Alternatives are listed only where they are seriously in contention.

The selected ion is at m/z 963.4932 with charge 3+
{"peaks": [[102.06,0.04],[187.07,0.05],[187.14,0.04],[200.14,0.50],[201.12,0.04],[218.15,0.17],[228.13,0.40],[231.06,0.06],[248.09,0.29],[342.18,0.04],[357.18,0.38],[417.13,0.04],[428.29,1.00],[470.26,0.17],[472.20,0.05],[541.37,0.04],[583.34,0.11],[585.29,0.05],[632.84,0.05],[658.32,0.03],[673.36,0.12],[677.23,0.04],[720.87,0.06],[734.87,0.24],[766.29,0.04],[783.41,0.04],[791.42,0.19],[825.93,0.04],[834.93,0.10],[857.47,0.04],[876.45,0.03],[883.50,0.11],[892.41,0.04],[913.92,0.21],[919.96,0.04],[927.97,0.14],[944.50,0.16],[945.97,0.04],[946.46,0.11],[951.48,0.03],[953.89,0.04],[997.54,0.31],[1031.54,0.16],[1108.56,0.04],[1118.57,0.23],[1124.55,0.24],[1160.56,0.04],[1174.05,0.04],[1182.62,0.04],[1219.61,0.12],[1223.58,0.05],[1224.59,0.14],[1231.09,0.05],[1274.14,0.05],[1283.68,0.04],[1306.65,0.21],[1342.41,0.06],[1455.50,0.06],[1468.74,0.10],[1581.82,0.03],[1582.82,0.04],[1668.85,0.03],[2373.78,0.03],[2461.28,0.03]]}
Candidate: LTSTNRPINPSTGELSTSSSSNDIPIAK with an M+1 precursor (confidence 90%)
PTMs: none
Molecular formula: C120H203N35O47
Calculated monoisotopic mass: 2886.4571 Da
Matched intensity: 65%
Order not shown by the fragments: L1-R6, P7-I8, P10-E14, S21-D23, P25-I26, A27-K28
Fragment assignments:
imm E: 102.06
int(GE): 187.07
a_2: 187.14
y_2-H2O: 200.14
y_2-NH3: 201.12
y_2: 218.15
int(IN): 228.13
y_4: 428.29
int(PSTGE): 472.20
y_5: 541.37
int(PSTGEL): 585.29
b_12-H2O++: 632.84
b_6: 673.36
b_14++: 734.87
b_15++: 791.42
b_16-H2O++: 825.93
b_16++: 834.93
y_8: 857.47
b_17-H2O++: 876.45
b_8: 883.50
b_18-H2O++: 919.96
y_9: 944.50
y_19++: 945.97
y_19++ 13C: 946.46
b_9: 997.54
y_10: 1031.54
y_11: 1118.57
b_23++: 1174.05
y_12: 1219.61
y_13: 1306.65
b_14: 1468.74
b_15: 1581.82
b_15 13C: 1582.82
b_16: 1668.85

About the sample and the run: Taxon: Homo sapiens. Sample details: material: cells; strain: 143B.TK- and its rho0 derivative (mixed); method: SILAC labelling, Q Exactive; silac mix: rho0 cells versus parental 143B.TK- cells. Proteins were cut into peptides with trypsin. Precursors were fragmented using HCD.